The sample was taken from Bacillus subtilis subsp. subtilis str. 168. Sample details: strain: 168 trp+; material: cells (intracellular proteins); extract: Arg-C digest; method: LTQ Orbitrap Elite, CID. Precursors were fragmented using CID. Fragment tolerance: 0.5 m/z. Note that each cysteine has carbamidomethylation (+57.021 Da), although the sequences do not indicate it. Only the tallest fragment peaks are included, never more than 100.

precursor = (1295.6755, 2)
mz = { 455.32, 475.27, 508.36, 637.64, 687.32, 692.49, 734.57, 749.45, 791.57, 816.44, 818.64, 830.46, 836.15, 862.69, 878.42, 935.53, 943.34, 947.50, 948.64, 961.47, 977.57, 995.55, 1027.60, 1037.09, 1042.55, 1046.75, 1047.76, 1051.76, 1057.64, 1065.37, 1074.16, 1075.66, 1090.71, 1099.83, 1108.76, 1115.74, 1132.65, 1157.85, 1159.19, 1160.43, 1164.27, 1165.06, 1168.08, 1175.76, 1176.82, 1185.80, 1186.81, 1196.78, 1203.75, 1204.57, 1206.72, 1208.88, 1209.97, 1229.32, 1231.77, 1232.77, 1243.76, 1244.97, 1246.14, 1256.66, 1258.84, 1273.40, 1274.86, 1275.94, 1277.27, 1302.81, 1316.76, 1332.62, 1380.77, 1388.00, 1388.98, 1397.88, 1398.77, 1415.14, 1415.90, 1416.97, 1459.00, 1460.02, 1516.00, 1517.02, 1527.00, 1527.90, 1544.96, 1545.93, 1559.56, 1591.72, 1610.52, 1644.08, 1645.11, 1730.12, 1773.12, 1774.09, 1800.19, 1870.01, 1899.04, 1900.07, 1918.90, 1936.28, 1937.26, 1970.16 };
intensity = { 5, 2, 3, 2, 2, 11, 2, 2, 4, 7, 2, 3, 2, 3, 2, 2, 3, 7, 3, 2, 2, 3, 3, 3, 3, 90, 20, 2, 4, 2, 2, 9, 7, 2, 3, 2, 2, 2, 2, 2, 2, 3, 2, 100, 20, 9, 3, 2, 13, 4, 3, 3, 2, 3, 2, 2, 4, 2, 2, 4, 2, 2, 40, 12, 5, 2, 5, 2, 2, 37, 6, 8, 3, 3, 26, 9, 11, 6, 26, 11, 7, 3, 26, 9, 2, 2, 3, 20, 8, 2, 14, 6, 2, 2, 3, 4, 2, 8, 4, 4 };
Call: LPDELSYEQGALVEPSAVALYAVR - 99%
Molecular formula: C117H184N28O38 | Calculated mass: 2589.3326 Da | Explained intensity: 80% | Backbone bonds with an ion: 15 of 23 | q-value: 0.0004 | From protein: (R,R)-butanediol dehydrogenase (bdhA, O34788) | Residues: 139-162 | Organism: Bacillus subtilis | Measured neutral mass: 2589.336 Da | Order taken from the database: L1-E4, L5-S6, P15-S16, Y21-R24
Labelled peaks: 508.36 -> y4; 692.49 -> y6; 791.57 -> y7; 862.69 -> y8; 1046.75 -> y10; 1175.76 -> y11; 1274.86 -> y12; 1388.00 -> y13; 1459.00 -> y14; 1516.00 -> y15; 1644.08 -> y16; 1773.12 -> y17; 1936.28 -> y18; 455.32 -> b4; 818.64 -> b7; 947.50 -> b8; 1075.66 -> b9; 1132.65 -> b10; 1203.75 -> b11; 1316.76 -> b12; 1415.90 -> b13; 1544.96 -> b14; 1899.04 -> b18; 1970.16 -> b19; 1157.85 -> y11-H2O; 1057.64 -> b9-H2O; 1115.74 -> b10-NH3; 1185.80 -> b11-H2O; 1397.88 -> b13-H2O; 948.64 -> b8 isotope; 1047.76 -> y10 isotope; 1176.82 -> y11 isotope; 1204.57 -> b11 isotope; 1275.94 -> y12 isotope; 1388.98 -> y13 isotope; 1416.97 -> b13 isotope; 1460.02 -> y14 isotope; 1517.02 -> y15 isotope; 1545.93 -> b14 isotope; 1645.11 -> y16 isotope; 1774.09 -> y17 isotope; 1900.07 -> b18 isotope; 1937.26 -> y18 isotope